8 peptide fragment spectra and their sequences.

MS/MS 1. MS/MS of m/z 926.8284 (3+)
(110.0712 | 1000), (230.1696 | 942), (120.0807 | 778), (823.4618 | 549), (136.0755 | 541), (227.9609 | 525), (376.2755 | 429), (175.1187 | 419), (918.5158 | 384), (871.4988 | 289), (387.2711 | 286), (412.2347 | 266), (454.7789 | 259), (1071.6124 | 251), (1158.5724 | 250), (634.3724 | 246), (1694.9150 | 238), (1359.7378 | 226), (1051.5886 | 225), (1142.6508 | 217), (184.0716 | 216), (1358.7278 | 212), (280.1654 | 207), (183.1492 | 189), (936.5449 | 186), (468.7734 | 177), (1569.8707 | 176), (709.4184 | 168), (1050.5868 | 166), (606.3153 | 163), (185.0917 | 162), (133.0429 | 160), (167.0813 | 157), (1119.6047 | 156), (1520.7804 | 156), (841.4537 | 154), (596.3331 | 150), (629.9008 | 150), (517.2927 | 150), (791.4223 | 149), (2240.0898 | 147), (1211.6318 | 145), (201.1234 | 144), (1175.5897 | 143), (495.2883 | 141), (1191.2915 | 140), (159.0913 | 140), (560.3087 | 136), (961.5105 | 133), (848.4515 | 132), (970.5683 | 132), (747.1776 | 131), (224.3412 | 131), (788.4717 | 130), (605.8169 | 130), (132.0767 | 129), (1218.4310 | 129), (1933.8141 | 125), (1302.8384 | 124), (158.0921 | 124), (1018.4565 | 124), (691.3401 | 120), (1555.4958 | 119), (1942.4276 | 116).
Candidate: [+229.1629]-HQTLGGINC[+57.0215]PLSEATVAAVQDLVR (confident, 99%)
Molecular formula: C116[13C]4H201N34[15N]O38S
Marked peaks:
(110.0712 | 1000) "imm H", (230.1696 | 942) "cleaved tag", (120.0807 | 778) "unknown", (823.4618 | 549) "b6", (136.0755 | 541) "unknown", (227.9609 | 525) "unknown", (376.2755 | 429) "unknown", (175.1187 | 419) "y1", (918.5158 | 384) "unknown", (871.4988 | 289) "y8", (387.2711 | 286) "y3", (412.2347 | 266) "b6 2+", (454.7789 | 259) "unknown", (1071.6124 | 251) "y10", (1158.5724 | 250) "unknown", (634.3724 | 246) "unknown", (1694.9150 | 238) "unknown", (1359.7378 | 226) "y13 isotope", (1051.5886 | 225) "unknown", (1142.6508 | 217) "y11", (184.0716 | 216) "unknown", (1358.7278 | 212) "y13", (280.1654 | 207) "unknown", (183.1492 | 189) "unknown", (936.5449 | 186) "b7", (468.7734 | 177) "b7 2+", (1569.8707 | 176) "unknown", (709.4184 | 168) "b4", (1050.5868 | 166) "b8", (606.3153 | 163) "b9 2+ isotope", (185.0917 | 162) "unknown", (133.0429 | 160) "imm C(cam)", (167.0813 | 157) "unknown", (1119.6047 | 156) "unknown", (1520.7804 | 156) "unknown", (841.4537 | 154) "unknown", (596.3331 | 150) "b3", (629.9008 | 150) "unknown", (517.2927 | 150) "unknown", (791.4223 | 149) "unknown", (2240.0898 | 147) "unknown", (1211.6318 | 145) "unknown", (201.1234 | 144) "unknown", (1175.5897 | 143) "unknown", (495.2883 | 141) "b2", (1191.2915 | 140) "unknown", (159.0913 | 140) "unknown", (560.3087 | 136) "unknown", (961.5105 | 133) "unknown", (848.4515 | 132) "unknown", (970.5683 | 132) "y9", (747.1776 | 131) "unknown", (224.3412 | 131) "unknown", (788.4717 | 130) "unknown", (605.8169 | 130) "b9 2+", (132.0767 | 129) "unknown", (1218.4310 | 129) "unknown", (1933.8141 | 125) "unknown", (1302.8384 | 124) "unknown", (158.0921 | 124) "y1-NH3", (1018.4565 | 124) "unknown", (691.3401 | 120) "unknown", (1555.4958 | 119) "unknown", (1942.4276 | 116) "unknown".

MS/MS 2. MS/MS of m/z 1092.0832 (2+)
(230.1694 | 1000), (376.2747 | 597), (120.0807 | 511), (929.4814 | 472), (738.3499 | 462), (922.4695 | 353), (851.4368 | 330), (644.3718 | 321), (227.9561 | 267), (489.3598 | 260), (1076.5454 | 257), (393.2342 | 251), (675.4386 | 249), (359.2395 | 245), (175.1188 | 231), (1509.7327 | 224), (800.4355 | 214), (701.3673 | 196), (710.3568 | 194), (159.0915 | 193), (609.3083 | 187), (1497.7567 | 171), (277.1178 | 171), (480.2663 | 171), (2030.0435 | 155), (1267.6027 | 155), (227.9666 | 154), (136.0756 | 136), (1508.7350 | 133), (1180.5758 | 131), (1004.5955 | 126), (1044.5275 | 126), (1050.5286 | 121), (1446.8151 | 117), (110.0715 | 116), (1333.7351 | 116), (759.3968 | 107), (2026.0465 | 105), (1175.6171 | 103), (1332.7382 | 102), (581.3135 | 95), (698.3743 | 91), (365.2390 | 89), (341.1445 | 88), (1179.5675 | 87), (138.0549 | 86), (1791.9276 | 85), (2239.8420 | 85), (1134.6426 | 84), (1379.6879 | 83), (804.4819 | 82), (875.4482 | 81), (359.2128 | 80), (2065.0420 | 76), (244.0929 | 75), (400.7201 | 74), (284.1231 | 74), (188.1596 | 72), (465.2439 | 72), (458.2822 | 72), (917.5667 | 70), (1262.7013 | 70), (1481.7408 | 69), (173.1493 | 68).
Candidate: [+229.1629]-YSEELAQESLEWIK[+229.1629] (confident, 99%)
Molecular formula: C94[13C]8H157N19[15N]2O31
Marked peaks:
(230.1694 | 1000) "cleaved tag", (376.2747 | 597) "y1", (120.0807 | 511) "unknown", (929.4814 | 472) "unknown", (738.3499 | 462) "b4", (922.4695 | 353) "b6", (851.4368 | 330) "b5", (644.3718 | 321) "unknown", (227.9561 | 267) "unknown", (489.3598 | 260) "y2", (1076.5454 | 257) "unknown", (393.2342 | 251) "b1", (675.4386 | 249) "y3", (359.2395 | 245) "unknown", (175.1188 | 231) "unknown", (1509.7327 | 224) "b11 isotope", (800.4355 | 214) "unknown", (701.3673 | 196) "unknown", (710.3568 | 194) "a4", (159.0915 | 193) "imm W", (609.3083 | 187) "b3", (1497.7567 | 171) "unknown", (277.1178 | 171) "unknown", (480.2663 | 171) "b2", (2030.0435 | 155) "unknown", (1267.6027 | 155) "unknown", (227.9666 | 154) "unknown", (136.0756 | 136) "imm Y", (1508.7350 | 133) "b11", (1180.5758 | 131) "unknown", (1004.5955 | 126) "y6", (1044.5275 | 126) "unknown", (1050.5286 | 121) "b7", (1446.8151 | 117) "unknown", (110.0715 | 116) "unknown", (1333.7351 | 116) "y9 isotope", (759.3968 | 107) "unknown", (2026.0465 | 105) "unknown", (1175.6171 | 103) "unknown", (1332.7382 | 102) "y9", (581.3135 | 95) "a3", (698.3743 | 91) "unknown", (365.2390 | 89) "a1", (341.1445 | 88) "unknown", (1179.5675 | 87) "b8", (138.0549 | 86) "unknown", (1791.9276 | 85) "unknown", (2239.8420 | 85) "unknown", (1134.6426 | 84) "unknown", (1379.6879 | 83) "b10", (804.4819 | 82) "y4", (875.4482 | 81) "unknown", (359.2128 | 80) "unknown", (2065.0420 | 76) "unknown", (244.0929 | 75) "unknown", (400.7201 | 74) "unknown", (284.1231 | 74) "unknown", (188.1596 | 72) "unknown", (465.2439 | 72) "unknown", (458.2822 | 72) "unknown", (917.5667 | 70) "y5", (1262.7013 | 70) "unknown", (1481.7408 | 69) "unknown", (173.1493 | 68) "unknown".

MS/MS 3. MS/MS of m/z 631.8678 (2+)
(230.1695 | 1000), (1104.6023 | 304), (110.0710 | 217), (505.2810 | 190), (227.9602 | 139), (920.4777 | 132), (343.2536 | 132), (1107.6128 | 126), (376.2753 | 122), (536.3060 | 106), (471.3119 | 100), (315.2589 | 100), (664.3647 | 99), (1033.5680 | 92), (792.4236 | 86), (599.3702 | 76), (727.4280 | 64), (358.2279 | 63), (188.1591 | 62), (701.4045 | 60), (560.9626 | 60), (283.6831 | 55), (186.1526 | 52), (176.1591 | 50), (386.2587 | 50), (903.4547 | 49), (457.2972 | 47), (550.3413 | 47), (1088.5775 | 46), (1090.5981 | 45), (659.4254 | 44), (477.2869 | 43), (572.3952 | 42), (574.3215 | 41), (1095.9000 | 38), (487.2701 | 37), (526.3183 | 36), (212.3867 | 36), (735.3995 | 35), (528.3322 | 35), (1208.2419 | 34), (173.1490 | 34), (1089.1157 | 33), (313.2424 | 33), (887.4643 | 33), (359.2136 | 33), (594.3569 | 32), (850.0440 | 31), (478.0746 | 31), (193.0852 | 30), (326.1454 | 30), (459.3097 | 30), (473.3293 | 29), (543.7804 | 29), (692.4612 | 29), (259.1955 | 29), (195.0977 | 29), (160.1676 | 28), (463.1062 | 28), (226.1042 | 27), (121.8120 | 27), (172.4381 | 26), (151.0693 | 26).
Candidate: [+229.1629]-LQGAQC[+57.0215]K[+229.1629] (confident, 99%)
Molecular formula: C48[13C]8H97N13[15N]2O15S
Marked peaks:
(230.1695 | 1000) "cleaved tag", (1104.6023 | 304) "unknown", (110.0710 | 217) "unknown", (505.2810 | 190) "unknown", (227.9602 | 139) "unknown", (920.4777 | 132) "y6", (343.2536 | 132) "b1", (1107.6128 | 126) "unknown", (376.2753 | 122) "y1", (536.3060 | 106) "y2", (471.3119 | 100) "b2", (315.2589 | 100) "a1", (664.3647 | 99) "y3", (1033.5680 | 92) "unknown", (792.4236 | 86) "y5", (599.3702 | 76) "b4", (727.4280 | 64) "b5", (358.2279 | 63) "unknown", (188.1591 | 62) "unknown", (701.4045 | 60) "unknown", (560.9626 | 60) "unknown", (283.6831 | 55) "unknown", (186.1526 | 52) "unknown", (176.1591 | 50) "unknown", (386.2587 | 50) "unknown", (903.4547 | 49) "y6-NH3", (457.2972 | 47) "unknown", (550.3413 | 47) "unknown", (1088.5775 | 46) "unknown", (1090.5981 | 45) "unknown", (659.4254 | 44) "unknown", (477.2869 | 43) "unknown", (572.3952 | 42) "unknown", (574.3215 | 41) "unknown", (1095.9000 | 38) "unknown", (487.2701 | 37) "unknown", (526.3183 | 36) "unknown", (212.3867 | 36) "unknown", (735.3995 | 35) "y4", (528.3322 | 35) "b3", (1208.2419 | 34) "unknown", (173.1490 | 34) "unknown", (1089.1157 | 33) "unknown", (313.2424 | 33) "unknown", (887.4643 | 33) "b6", (359.2136 | 33) "unknown", (594.3569 | 32) "unknown", (850.0440 | 31) "unknown", (478.0746 | 31) "unknown", (193.0852 | 30) "unknown", (326.1454 | 30) "unknown", (459.3097 | 30) "unknown", (473.3293 | 29) "unknown", (543.7804 | 29) "unknown", (692.4612 | 29) "unknown", (259.1955 | 29) "unknown", (195.0977 | 29) "unknown", (160.1676 | 28) "unknown", (463.1062 | 28) "unknown", (226.1042 | 27) "unknown", (121.8120 | 27) "unknown", (172.4381 | 26) "unknown", (151.0693 | 26) "unknown".

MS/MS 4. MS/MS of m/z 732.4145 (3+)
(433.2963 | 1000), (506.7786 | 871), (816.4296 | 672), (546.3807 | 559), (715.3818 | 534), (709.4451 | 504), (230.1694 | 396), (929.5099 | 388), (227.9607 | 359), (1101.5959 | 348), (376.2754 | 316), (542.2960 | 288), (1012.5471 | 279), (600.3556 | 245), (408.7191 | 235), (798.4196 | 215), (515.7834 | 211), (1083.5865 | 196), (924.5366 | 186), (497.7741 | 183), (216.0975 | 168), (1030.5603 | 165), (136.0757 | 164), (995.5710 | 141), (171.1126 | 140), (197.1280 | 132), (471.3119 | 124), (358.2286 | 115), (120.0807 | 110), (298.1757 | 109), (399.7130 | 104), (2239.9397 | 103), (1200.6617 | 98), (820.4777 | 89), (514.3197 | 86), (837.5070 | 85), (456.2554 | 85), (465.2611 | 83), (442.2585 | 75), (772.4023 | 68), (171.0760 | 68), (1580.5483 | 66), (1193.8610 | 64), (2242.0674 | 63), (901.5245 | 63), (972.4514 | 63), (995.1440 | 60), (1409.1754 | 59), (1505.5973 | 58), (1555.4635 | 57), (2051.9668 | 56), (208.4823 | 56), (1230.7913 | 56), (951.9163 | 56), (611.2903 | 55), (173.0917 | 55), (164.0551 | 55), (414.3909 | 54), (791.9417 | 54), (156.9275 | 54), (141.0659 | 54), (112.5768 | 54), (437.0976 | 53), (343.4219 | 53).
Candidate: [+229.1629]-QLEDTLTAVASQYLGK[+229.1629] (confident, 99%)
Molecular formula: C92[13C]8H165N21[15N]2O31
Marked peaks:
(433.2963 | 1000) "y2", (506.7786 | 871) "unknown", (816.4296 | 672) "b5", (546.3807 | 559) "y3", (715.3818 | 534) "b4", (709.4451 | 504) "y4", (230.1694 | 396) "cleaved tag", (929.5099 | 388) "b6", (227.9607 | 359) "unknown", (1101.5959 | 348) "b8", (376.2754 | 316) "y1", (542.2960 | 288) "unknown", (1012.5471 | 279) "b7-H2O", (600.3556 | 245) "b3", (408.7191 | 235) "unknown", (798.4196 | 215) "b5-H2O", (515.7834 | 211) "unknown", (1083.5865 | 196) "b8-H2O", (924.5366 | 186) "y6", (497.7741 | 183) "unknown", (216.0975 | 168) "int SQ", (1030.5603 | 165) "b7", (136.0757 | 164) "imm Y", (995.5710 | 141) "y7", (171.1126 | 140) "int AV", (197.1280 | 132) "unknown", (471.3119 | 124) "b2", (358.2286 | 115) "b1", (120.0807 | 110) "unknown", (298.1757 | 109) "unknown", (399.7130 | 104) "unknown", (2239.9397 | 103) "unknown", (1200.6617 | 98) "b9", (820.4777 | 89) "y5-NH3", (514.3197 | 86) "unknown", (837.5070 | 85) "y5", (456.2554 | 85) "unknown", (465.2611 | 83) "unknown", (442.2585 | 75) "unknown", (772.4023 | 68) "unknown", (171.0760 | 68) "unknown", (1580.5483 | 66) "unknown", (1193.8610 | 64) "unknown", (2242.0674 | 63) "unknown", (901.5245 | 63) "a6", (972.4514 | 63) "unknown", (995.1440 | 60) "unknown", (1409.1754 | 59) "unknown", (1505.5973 | 58) "unknown", (1555.4635 | 57) "unknown", (2051.9668 | 56) "unknown", (208.4823 | 56) "unknown", (1230.7913 | 56) "unknown", (951.9163 | 56) "unknown", (611.2903 | 55) "unknown", (173.0917 | 55) "int TA", (164.0551 | 55) "unknown", (414.3909 | 54) "unknown", (791.9417 | 54) "unknown", (156.9275 | 54) "unknown", (141.0659 | 54) "unknown", (112.5768 | 54) "unknown", (437.0976 | 53) "unknown", (343.4219 | 53) "unknown".

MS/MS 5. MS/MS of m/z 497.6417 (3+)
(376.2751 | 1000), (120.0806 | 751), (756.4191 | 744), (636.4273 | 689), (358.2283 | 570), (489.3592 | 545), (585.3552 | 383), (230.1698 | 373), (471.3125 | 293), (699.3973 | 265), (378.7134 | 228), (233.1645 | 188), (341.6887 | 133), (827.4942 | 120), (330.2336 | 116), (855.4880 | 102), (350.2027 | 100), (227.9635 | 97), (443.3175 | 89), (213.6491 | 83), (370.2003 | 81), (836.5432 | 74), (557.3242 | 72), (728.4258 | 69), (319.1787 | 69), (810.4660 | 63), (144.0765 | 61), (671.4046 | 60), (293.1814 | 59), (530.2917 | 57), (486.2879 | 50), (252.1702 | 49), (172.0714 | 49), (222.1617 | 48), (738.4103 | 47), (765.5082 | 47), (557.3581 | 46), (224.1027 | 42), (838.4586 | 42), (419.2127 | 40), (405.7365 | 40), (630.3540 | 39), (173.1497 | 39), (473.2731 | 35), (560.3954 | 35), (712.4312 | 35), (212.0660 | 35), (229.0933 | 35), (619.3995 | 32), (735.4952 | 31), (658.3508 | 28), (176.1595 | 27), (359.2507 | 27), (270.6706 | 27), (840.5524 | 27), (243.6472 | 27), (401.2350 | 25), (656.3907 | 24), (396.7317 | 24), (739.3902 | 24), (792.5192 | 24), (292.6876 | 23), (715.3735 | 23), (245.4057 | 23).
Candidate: [+229.1629]-QINNGVFIK[+229.1629] (confident, 99%)
Molecular formula: C63[13C]8H117N15[15N]2O17
Marked peaks:
(376.2751 | 1000) "y1", (120.0806 | 751) "imm F", (756.4191 | 744) "b5", (636.4273 | 689) "y3", (358.2283 | 570) "b1", (489.3592 | 545) "y2", (585.3552 | 383) "b3", (230.1698 | 373) "cleaved tag", (471.3125 | 293) "b2", (699.3973 | 265) "b4", (378.7134 | 228) "unknown", (233.1645 | 188) "unknown", (341.6887 | 133) "unknown", (827.4942 | 120) "a6", (330.2336 | 116) "a1", (855.4880 | 102) "b6", (350.2027 | 100) "unknown", (227.9635 | 97) "unknown", (443.3175 | 89) "a2", (213.6491 | 83) "unknown", (370.2003 | 81) "unknown", (836.5432 | 74) "unknown", (557.3242 | 72) "unknown", (728.4258 | 69) "a5", (319.1787 | 69) "unknown", (810.4660 | 63) "unknown", (144.0765 | 61) "int NG-CO", (671.4046 | 60) "a4", (293.1814 | 59) "unknown", (530.2917 | 57) "unknown", (486.2879 | 50) "unknown", (252.1702 | 49) "unknown", (172.0714 | 49) "int NG", (222.1617 | 48) "unknown", (738.4103 | 47) "b5-H2O", (765.5082 | 47) "unknown", (557.3581 | 46) "a3", (224.1027 | 42) "unknown", (838.4586 | 42) "b6-NH3", (419.2127 | 40) "unknown", (405.7365 | 40) "unknown", (630.3540 | 39) "unknown", (173.1497 | 39) "unknown", (473.2731 | 35) "unknown", (560.3954 | 35) "unknown", (712.4312 | 35) "unknown", (212.0660 | 35) "unknown", (229.0933 | 35) "int NN", (619.3995 | 32) "y3-NH3", (735.4952 | 31) "y4", (658.3508 | 28) "unknown", (176.1595 | 27) "unknown", (359.2507 | 27) "y1-NH3", (270.6706 | 27) "unknown", (840.5524 | 27) "unknown", (243.6472 | 27) "unknown", (401.2350 | 25) "unknown", (656.3907 | 24) "unknown", (396.7317 | 24) "unknown", (739.3902 | 24) "b5-NH3", (792.5192 | 24) "y5", (292.6876 | 23) "unknown", (715.3735 | 23) "unknown", (245.4057 | 23) "unknown".

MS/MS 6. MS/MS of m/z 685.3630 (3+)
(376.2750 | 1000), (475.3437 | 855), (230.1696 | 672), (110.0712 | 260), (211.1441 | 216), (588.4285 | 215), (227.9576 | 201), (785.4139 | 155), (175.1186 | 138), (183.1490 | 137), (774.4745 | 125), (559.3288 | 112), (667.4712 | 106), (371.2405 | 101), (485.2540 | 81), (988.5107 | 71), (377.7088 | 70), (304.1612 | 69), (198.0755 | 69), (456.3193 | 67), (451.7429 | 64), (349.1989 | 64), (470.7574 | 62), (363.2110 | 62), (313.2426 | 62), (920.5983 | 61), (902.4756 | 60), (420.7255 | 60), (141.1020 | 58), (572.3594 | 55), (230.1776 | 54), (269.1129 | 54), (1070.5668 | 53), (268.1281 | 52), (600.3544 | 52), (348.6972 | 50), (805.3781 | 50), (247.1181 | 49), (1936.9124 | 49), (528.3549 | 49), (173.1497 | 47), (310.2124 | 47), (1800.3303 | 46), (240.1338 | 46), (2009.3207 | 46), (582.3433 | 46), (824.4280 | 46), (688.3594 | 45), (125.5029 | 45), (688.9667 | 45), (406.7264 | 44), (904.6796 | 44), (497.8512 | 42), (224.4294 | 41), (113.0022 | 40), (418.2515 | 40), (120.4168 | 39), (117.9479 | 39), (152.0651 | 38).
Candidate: [+229.1629]-ETVHGSQVTTPTSEPVR (probable, 90%)
Molecular formula: C84[13C]4H145N24[15N]O31
Marked peaks:
(376.2750 | 1000) "unknown", (475.3437 | 855) "unknown", (230.1696 | 672) "cleaved tag", (110.0712 | 260) "imm H", (211.1441 | 216) "unknown", (588.4285 | 215) "unknown", (227.9576 | 201) "unknown", (785.4139 | 155) "y7", (175.1186 | 138) "y1", (183.1490 | 137) "unknown", (774.4745 | 125) "unknown", (559.3288 | 112) "b3", (667.4712 | 106) "unknown", (371.2405 | 101) "y3", (485.2540 | 81) "y9-H2O 2+", (988.5107 | 71) "unknown", (377.7088 | 70) "unknown", (304.1612 | 69) "unknown", (198.0755 | 69) "unknown", (456.3193 | 67) "unknown", (451.7429 | 64) "unknown", (349.1989 | 64) "unknown", (470.7574 | 62) "unknown", (363.2110 | 62) "unknown", (313.2426 | 62) "unknown", (920.5983 | 61) "unknown", (902.4756 | 60) "unknown", (420.7255 | 60) "b6 2+", (141.1020 | 58) "unknown", (572.3594 | 55) "unknown", (230.1776 | 54) "unknown", (269.1129 | 54) "unknown", (1070.5668 | 53) "unknown", (268.1281 | 52) "unknown", (600.3544 | 52) "unknown", (348.6972 | 50) "b4 2+", (805.3781 | 50) "unknown", (247.1181 | 49) "unknown", (1936.9124 | 49) "unknown", (528.3549 | 49) "unknown", (173.1497 | 47) "unknown", (310.2124 | 47) "unknown", (1800.3303 | 46) "unknown", (240.1338 | 46) "unknown", (2009.3207 | 46) "unknown", (582.3433 | 46) "unknown", (824.4280 | 46) "unknown", (688.3594 | 45) "y6", (125.5029 | 45) "unknown", (688.9667 | 45) "unknown", (406.7264 | 44) "unknown", (904.6796 | 44) "unknown", (497.8512 | 42) "unknown", (224.4294 | 41) "unknown", (113.0022 | 40) "unknown", (418.2515 | 40) "unknown", (120.4168 | 39) "unknown", (117.9479 | 39) "unknown", (152.0651 | 38) "unknown".

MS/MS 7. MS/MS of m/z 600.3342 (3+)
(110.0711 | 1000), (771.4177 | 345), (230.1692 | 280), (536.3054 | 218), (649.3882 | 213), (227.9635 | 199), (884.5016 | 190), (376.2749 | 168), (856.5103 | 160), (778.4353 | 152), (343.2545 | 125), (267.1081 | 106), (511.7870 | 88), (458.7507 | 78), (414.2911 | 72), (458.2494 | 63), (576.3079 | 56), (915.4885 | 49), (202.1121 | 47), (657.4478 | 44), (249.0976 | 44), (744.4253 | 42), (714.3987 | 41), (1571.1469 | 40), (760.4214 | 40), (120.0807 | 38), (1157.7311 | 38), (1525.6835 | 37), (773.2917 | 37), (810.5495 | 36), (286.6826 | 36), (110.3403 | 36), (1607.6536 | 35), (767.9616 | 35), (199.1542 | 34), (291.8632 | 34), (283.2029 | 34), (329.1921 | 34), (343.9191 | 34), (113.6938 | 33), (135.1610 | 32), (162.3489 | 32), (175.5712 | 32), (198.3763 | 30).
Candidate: [+229.1629]-IAENGGIHELC[+57.0215]K[+229.1629] (confident, 99%)
Molecular formula: C72[13C]8H133N19[15N]2O23S
Marked peaks:
(110.0711 | 1000) "imm H", (771.4177 | 345) "b6", (230.1692 | 280) "cleaved tag", (536.3054 | 218) "y2", (649.3882 | 213) "y3", (227.9635 | 199) "unknown", (884.5016 | 190) "b7", (376.2749 | 168) "y1", (856.5103 | 160) "a7", (778.4353 | 152) "y4", (343.2545 | 125) "b1", (267.1081 | 106) "int HE", (511.7870 | 88) "unknown", (458.7507 | 78) "unknown", (414.2911 | 72) "b2", (458.2494 | 63) "y5 2+", (576.3079 | 56) "unknown", (915.4885 | 49) "y5", (202.1121 | 47) "unknown", (657.4478 | 44) "unknown", (249.0976 | 44) "int HE-H2O", (744.4253 | 42) "unknown", (714.3987 | 41) "b5", (1571.1469 | 40) "unknown", (760.4214 | 40) "y4-H2O", (120.0807 | 38) "unknown", (1157.7311 | 38) "unknown", (1525.6835 | 37) "unknown", (773.2917 | 37) "unknown", (810.5495 | 36) "unknown", (286.6826 | 36) "unknown", (110.3403 | 36) "unknown", (1607.6536 | 35) "unknown", (767.9616 | 35) "unknown", (199.1542 | 34) "unknown", (291.8632 | 34) "unknown", (283.2029 | 34) "unknown", (329.1921 | 34) "unknown", (343.9191 | 34) "unknown", (113.6938 | 33) "unknown", (135.1610 | 32) "unknown", (162.3489 | 32) "unknown", (175.5712 | 32) "unknown", (198.3763 | 30) "unknown".

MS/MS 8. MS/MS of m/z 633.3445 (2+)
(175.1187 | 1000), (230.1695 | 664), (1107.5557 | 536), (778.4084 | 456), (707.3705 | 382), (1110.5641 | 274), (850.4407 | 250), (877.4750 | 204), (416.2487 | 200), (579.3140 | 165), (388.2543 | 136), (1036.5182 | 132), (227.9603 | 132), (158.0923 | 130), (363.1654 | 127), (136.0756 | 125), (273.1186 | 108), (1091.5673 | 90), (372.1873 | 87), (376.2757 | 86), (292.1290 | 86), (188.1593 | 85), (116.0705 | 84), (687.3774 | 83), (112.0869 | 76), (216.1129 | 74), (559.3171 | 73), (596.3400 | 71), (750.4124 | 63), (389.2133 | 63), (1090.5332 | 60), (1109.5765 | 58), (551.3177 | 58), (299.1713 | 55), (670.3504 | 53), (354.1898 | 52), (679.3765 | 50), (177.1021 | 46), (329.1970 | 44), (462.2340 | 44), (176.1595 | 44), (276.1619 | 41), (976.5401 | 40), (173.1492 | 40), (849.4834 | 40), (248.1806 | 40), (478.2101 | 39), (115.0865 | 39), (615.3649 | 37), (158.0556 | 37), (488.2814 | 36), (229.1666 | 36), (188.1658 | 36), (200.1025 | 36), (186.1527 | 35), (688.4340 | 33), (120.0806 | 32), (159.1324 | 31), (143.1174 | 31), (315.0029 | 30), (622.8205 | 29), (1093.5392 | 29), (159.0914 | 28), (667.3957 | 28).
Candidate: [+229.1629]-WYQAVVDR (confident, 99%)
Molecular formula: C56[13C]4H89N14[15N]O15
Marked peaks:
(175.1187 | 1000) "y1", (230.1695 | 664) "cleaved tag", (1107.5557 | 536) "unknown", (778.4084 | 456) "b4", (707.3705 | 382) "b3", (1110.5641 | 274) "unknown", (850.4407 | 250) "y7", (877.4750 | 204) "b5", (416.2487 | 200) "b1", (579.3140 | 165) "b2", (388.2543 | 136) "a1", (1036.5182 | 132) "unknown", (227.9603 | 132) "unknown", (158.0923 | 130) "y1-NH3", (363.1654 | 127) "int YQA", (136.0756 | 125) "imm Y", (273.1186 | 108) "y2-NH3", (1091.5673 | 90) "b7", (372.1873 | 87) "y3-NH3", (376.2757 | 86) "unknown", (292.1290 | 86) "int YQ", (188.1593 | 85) "unknown", (116.0705 | 84) "unknown", (687.3774 | 83) "y6", (112.0869 | 76) "imm R-NH3", (216.1129 | 74) "unknown", (559.3171 | 73) "y5", (596.3400 | 71) "unknown", (750.4124 | 63) "a4", (389.2133 | 63) "y3", (1090.5332 | 60) "unknown", (1109.5765 | 58) "unknown", (551.3177 | 58) "a2", (299.1713 | 55) "int QAV", (670.3504 | 53) "y6-NH3", (354.1898 | 52) "unknown", (679.3765 | 50) "a3", (177.1021 | 46) "unknown", (329.1970 | 44) "unknown", (462.2340 | 44) "int YQAV", (176.1595 | 44) "unknown", (276.1619 | 41) "unknown", (976.5401 | 40) "b6", (173.1492 | 40) "unknown", (849.4834 | 40) "a5", (248.1806 | 40) "unknown", (478.2101 | 39) "unknown", (115.0865 | 39) "unknown", (615.3649 | 37) "unknown", (158.0556 | 37) "unknown", (488.2814 | 36) "y4", (229.1666 | 36) "unknown", (188.1658 | 36) "unknown", (200.1025 | 36) "int QA", (186.1527 | 35) "unknown", (688.4340 | 33) "unknown", (120.0806 | 32) "unknown", (159.1324 | 31) "unknown", (143.1174 | 31) "unknown", (315.0029 | 30) "unknown", (622.8205 | 29) "unknown", (1093.5392 | 29) "unknown", (159.0914 | 28) "imm W", (667.3957 | 28) "unknown".

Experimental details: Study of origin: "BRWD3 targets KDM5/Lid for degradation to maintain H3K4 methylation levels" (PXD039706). The sample was sourced from Drosophila melanogaster. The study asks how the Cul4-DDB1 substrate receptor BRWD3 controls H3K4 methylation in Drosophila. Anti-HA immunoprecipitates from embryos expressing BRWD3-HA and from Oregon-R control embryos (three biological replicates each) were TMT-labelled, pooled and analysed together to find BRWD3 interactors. Conditions of this sample: material: embryos; time: 18-24 h after egg laying; extract: anti-HA immunoprecipitation; mixed conditions: BRWD3-HA IP and Oregon-R control IP, 3 replicates each. Protease used: trypsin. Mass spectrometer Orbitrap Fusion, fragmentation HCD.